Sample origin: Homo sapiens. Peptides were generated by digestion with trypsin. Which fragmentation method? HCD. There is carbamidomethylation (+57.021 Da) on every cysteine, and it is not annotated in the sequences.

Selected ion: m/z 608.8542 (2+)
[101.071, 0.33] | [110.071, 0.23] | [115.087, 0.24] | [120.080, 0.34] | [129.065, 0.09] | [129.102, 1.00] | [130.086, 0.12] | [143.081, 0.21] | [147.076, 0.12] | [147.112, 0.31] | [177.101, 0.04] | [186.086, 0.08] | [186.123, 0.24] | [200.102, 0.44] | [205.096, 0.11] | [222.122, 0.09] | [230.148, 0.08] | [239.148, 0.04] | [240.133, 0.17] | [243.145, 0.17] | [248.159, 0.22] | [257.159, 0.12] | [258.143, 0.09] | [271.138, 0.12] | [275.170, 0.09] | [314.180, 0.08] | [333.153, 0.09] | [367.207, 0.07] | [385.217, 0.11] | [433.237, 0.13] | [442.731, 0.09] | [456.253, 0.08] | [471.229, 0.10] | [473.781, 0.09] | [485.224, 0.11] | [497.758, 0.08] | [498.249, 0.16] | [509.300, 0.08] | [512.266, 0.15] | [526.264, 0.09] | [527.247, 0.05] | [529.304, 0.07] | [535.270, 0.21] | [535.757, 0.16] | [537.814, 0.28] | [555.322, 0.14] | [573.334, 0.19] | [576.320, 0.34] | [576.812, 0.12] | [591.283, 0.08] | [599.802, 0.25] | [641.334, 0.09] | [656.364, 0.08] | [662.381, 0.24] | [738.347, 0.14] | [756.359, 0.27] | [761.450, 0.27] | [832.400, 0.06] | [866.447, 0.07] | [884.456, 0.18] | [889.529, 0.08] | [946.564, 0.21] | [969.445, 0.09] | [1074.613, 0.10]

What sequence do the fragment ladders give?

The precursor ion (m/z 608.8542, charge 2+) has a neutral mass of 1215.694 Da.

The y-ion series, read from the C-terminus, with a start of 19.018 (water plus a proton):
y1 147.112: +128.094 = K
y2 275.170: +128.058 = Q
y4 433.237: +158.067 = a gap (could be A + S, or G + T, in either order)
y6 662.381: +229.144 = a gap (could be K + T, in either order)
y7 761.450: +99.069 = V
y9 946.564: +185.114 = a gap (could be G + K, in either order)
y? 1074.613: +128.049 = a gap (could be Q, or A + G, in either order)
Beyond the last y ion, up to the whole peptide (MH+): 142.09 = perhaps A + A

b series, read from the N-terminus, starting from a proton (1.007):
b2 143.081: +142.074 = perhaps A + A
b3 200.102: +57.021 = G
b4 271.138: +71.036 = A
b6 456.253: +185.115 = a gap (could be G + K, in either order)
b7 555.322: +99.069 = V
b8 656.364: +101.042 = T

b 656.364 plus y 433.237 differs from the neutral mass plus two protons by 128.11 = K

From these steps alone: (142.074 Da)GA(185.115 Da)VTK(158.067 Da)QK.

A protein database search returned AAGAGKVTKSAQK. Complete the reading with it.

- AA: calculated 142.074, observed 142.074
- GK: calculated 185.116, observed 185.115
- SA: calculated 158.069, observed 158.067
The peptide's calculated mass is 1215.694 Da.

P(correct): 0.99
Peak annotations: y1 +K 147.112; y2 +Q 275.170; y4 +SA 433.237; y6 +TK 662.381; y7 +V 761.450; y9 +GK 946.564; y9^2 473.781; y10^2 +A 509.300; y11 +G 1074.613; y11^2 537.814; y12^2 +A 573.334; b2 +AA 143.081; b3 +G 200.102; b4 +A 271.138; b6 +GK 456.253; b7 +V 555.322; b8 +T 656.364; y1-H2O 129.102; y1-NH3 130.086; y2-H2O 257.159; y2-NH3 258.143; y11-NH3^2 529.304; a2 115.087; a4 243.145; int(GAG) 186.086; int(GAGK) 314.180; imm Q 101.071